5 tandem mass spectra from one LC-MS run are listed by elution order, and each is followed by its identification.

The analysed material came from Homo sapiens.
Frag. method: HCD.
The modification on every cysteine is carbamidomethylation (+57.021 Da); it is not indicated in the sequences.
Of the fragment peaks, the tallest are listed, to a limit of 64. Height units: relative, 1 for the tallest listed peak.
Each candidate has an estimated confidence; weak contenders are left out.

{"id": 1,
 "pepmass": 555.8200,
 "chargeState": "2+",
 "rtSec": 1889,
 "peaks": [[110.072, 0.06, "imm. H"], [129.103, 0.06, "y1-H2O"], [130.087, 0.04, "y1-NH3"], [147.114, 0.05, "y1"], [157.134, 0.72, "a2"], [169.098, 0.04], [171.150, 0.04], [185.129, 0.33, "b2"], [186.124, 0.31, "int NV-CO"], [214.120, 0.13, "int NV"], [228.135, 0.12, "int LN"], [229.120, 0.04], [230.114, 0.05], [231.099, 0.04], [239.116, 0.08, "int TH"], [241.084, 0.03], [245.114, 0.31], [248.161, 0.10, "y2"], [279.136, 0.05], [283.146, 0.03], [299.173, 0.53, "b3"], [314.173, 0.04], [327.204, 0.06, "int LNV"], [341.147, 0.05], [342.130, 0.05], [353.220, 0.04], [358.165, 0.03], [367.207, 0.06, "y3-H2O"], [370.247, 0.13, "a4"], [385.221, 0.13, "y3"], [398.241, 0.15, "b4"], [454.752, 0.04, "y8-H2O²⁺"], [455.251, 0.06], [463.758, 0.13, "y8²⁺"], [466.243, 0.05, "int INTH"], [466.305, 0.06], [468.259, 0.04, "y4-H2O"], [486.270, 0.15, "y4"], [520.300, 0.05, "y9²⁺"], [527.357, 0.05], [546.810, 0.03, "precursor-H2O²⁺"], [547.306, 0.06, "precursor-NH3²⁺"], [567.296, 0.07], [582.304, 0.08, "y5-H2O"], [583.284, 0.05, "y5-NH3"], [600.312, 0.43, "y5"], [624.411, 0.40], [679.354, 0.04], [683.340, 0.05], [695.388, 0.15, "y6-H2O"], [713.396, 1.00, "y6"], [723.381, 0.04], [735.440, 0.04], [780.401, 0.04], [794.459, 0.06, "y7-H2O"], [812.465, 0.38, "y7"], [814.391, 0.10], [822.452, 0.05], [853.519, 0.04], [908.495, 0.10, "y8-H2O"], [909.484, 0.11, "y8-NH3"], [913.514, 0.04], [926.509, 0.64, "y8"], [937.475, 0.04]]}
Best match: ALNVINTHTK, probability 0.99
Backbone bonds with an ion: 9 of 9

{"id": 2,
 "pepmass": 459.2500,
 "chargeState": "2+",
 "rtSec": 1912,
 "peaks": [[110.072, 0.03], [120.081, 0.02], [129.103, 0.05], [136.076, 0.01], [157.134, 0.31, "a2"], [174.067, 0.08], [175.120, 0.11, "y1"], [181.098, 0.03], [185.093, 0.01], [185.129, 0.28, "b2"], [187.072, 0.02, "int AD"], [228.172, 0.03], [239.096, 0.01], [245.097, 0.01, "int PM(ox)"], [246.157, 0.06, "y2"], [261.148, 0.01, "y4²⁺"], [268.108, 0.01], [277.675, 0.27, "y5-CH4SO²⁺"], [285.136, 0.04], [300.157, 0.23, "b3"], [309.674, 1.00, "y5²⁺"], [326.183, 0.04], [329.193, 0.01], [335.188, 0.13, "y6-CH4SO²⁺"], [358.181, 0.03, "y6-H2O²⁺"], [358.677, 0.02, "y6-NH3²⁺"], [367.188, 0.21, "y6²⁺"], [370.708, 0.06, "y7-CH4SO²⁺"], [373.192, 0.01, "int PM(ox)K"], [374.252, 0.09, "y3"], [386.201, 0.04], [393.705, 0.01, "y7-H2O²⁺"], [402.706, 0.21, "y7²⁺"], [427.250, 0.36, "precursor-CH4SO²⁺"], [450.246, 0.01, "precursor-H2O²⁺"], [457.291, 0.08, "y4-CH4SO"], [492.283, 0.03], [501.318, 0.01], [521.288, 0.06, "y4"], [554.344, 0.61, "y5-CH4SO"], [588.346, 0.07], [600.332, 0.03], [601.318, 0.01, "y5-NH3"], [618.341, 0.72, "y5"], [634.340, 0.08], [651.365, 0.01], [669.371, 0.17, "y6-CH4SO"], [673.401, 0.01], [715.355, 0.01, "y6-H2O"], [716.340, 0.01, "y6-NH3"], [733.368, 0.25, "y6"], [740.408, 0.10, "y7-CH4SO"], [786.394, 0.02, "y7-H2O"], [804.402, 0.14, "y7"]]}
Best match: LADPM(ox)KAR, probability 0.99
Backbone bonds with an ion: 7 of 7

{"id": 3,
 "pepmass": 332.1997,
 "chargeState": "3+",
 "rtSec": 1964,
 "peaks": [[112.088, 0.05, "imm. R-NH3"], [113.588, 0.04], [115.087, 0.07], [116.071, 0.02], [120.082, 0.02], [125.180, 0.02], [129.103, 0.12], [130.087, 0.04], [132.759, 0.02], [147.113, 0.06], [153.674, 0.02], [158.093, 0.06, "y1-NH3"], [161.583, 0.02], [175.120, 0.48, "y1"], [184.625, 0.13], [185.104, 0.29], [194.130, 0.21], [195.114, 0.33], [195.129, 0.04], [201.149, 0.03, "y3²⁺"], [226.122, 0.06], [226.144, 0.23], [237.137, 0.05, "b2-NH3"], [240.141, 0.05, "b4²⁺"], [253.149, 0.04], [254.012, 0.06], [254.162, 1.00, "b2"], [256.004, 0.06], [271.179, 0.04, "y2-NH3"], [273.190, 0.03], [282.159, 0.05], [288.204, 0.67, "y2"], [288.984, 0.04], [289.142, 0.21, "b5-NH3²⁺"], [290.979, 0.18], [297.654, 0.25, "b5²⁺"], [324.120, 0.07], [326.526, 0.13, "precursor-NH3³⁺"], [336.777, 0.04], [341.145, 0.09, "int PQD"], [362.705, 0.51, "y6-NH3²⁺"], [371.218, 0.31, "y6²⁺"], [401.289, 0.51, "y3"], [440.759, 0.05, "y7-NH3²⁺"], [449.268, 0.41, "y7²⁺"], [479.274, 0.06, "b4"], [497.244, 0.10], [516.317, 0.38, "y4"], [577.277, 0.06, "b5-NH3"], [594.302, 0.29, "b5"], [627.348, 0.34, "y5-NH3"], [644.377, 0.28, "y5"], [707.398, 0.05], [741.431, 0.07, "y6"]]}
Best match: PRPQDLIR, probability 0.99
Backbone bonds with an ion: 7 of 7

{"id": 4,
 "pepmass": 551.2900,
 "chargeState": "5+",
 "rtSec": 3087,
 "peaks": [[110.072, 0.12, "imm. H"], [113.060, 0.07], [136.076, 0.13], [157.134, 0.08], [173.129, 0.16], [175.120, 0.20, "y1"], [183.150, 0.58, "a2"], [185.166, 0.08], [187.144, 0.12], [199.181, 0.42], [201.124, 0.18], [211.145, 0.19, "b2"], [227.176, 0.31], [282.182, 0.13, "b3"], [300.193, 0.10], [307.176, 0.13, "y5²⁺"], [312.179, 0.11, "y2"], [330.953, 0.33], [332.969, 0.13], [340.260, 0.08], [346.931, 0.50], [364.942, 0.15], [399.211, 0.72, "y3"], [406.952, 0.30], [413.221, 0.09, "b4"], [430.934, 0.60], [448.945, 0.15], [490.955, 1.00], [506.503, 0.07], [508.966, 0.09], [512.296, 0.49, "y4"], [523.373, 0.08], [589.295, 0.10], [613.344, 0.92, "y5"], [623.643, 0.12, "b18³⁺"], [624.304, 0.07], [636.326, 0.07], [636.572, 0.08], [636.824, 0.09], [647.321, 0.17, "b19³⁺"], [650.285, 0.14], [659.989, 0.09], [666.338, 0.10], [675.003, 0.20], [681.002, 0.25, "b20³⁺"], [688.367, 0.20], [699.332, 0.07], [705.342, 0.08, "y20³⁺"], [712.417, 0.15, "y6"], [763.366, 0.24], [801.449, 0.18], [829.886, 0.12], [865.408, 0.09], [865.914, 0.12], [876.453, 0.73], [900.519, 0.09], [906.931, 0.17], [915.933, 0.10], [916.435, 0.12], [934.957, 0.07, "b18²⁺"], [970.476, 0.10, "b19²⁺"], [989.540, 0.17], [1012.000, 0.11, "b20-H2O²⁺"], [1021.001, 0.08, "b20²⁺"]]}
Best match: PIAMLLHTDGAHERPGGDATVTISHR, probability 0.90
Backbone bonds with an ion: 12 of 25

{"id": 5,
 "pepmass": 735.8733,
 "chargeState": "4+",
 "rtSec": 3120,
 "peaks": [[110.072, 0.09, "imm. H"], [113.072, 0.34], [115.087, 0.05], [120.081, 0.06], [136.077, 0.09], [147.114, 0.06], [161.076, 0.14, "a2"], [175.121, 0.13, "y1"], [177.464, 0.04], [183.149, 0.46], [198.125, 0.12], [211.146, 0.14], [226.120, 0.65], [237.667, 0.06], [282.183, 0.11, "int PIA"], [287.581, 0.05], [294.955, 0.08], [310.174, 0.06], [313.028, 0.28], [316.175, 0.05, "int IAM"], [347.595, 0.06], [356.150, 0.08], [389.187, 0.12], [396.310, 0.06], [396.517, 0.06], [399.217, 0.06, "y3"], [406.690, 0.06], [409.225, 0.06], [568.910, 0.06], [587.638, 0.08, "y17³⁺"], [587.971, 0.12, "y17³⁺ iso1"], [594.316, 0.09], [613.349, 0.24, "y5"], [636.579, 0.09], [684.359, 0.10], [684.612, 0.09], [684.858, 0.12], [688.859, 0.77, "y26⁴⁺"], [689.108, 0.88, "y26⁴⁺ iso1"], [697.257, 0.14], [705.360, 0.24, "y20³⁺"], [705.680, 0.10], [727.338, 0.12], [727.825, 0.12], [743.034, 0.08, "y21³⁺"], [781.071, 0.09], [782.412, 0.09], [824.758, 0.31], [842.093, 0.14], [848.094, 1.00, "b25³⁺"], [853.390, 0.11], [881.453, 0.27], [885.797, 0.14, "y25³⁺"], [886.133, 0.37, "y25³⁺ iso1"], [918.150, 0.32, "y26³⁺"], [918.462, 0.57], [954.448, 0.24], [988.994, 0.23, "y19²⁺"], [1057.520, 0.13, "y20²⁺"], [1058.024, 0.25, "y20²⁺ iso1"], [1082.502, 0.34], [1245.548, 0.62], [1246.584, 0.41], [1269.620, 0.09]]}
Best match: GMPIAMLLHTDGAHERPGGDATVTISHR, probability 0.90
Backbone bonds with an ion: 9 of 27